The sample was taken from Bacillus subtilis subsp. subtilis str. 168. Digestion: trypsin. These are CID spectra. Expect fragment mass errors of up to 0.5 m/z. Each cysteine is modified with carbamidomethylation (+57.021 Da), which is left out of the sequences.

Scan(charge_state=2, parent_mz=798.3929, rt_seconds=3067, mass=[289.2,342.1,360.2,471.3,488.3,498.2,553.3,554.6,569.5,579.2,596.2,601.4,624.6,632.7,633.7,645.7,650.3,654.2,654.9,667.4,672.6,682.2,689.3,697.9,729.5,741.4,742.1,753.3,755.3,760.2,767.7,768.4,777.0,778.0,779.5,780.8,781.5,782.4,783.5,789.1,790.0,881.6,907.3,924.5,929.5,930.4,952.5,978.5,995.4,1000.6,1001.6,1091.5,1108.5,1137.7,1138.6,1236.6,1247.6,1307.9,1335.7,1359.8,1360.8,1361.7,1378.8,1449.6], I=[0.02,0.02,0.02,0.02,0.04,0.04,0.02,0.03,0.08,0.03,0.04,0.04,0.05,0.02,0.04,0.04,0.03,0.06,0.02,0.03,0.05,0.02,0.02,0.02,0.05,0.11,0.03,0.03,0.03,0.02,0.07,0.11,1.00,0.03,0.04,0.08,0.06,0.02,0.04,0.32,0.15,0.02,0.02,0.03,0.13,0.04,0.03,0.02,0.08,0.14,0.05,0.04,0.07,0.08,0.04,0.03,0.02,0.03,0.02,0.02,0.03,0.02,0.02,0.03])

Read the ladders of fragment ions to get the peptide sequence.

At charge 2+, a precursor m/z of 798.3929 gives a neutral mass of 1594.771 Da.

y series, read from the C-terminus, starting from water plus a proton (19.018):
y(n) 289.2: +270.2 = maybe N + R; order not shown
y(n) 360.2: +71.0 = A
y(n) 488.3: +128.1 = K/Q
y(n) 601.4: +113.1 = L/I
y(n) 672.6: +71.2 = A
y(n) 929.5: +256.9 = maybe A + W, or C(+57.02) + P, or E + K/Q, or R + T; order not shown
y(n) 1000.6: +71.1 = A
y(n) 1137.7: +137.1 = H
Spacing between the final y ion and MH+: 458.1 = unidentified residues

b series read N-terminus first; origin at a proton (1.007):
b(n) 596.2: +595.2 = unidentified residues
b(n) 667.4: +71.2 = A
b(n) 924.5: +257.1 = maybe A + W, or C(+57.02) + P, or E + K/Q, or R + T; order not shown
b(n) 995.4: +70.9 = A
b(n) 1108.5: +113.1 = L/I
b(n) 1236.6: +128.1 = K/Q
b(n) 1449.6: +213.0 = maybe G + R, or N + V; order not shown
Beyond the last b ion, up to the whole peptide (MH+, less water): 128.2 = K/Q

b 1449.6 plus y 289.2 differs from the neutral mass plus two protons by 142.0 = maybe A + A

Reading, N- to C-terminus: <458.1>HA<257.1>AL(K/Q)A<142.0>(K/Q) (unresolved stretches are given as masses). Leu and Ile weigh the same, so both are written L.

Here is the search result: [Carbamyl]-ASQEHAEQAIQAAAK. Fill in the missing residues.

[Carbamyl]-ASQE accounts for the 458.1 gap (calc. 458.176).
EQ accounts for the 257.1 gap (calc. 257.101).
AA accounts for the 142.0 gap (calc. 142.074).
Its calculated mass is 1594.770 Da, and the precursor gives 1594.771.

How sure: strong
Peak annotations: 789.1: precursor-H2O++ | 1000.6: y10 | 929.5: y9 | 741.4: y14++ | 768.4: a7 | 995.4: b9 | 1137.7: y11 | 569.5: y11++ | 1108.5: b10 | 1001.6: y10 isotope | 672.6: y7 | 930.4: y9 isotope | 488.3: y5 | 1138.6: y11 isotope | 783.5: y8-NH3 | 601.4: y6 | 1091.5: b10-NH3 | 596.2: b5 | 650.3: b6-NH3 | 1236.6: b11 | 667.4: b6 | 1449.6: b14 | 579.2: b5-NH3 | 924.5: b8 | 907.3: b8-NH3 | 471.3: y5-NH3 | 978.5: b9-NH3 | 289.2: y3 | 360.2: y4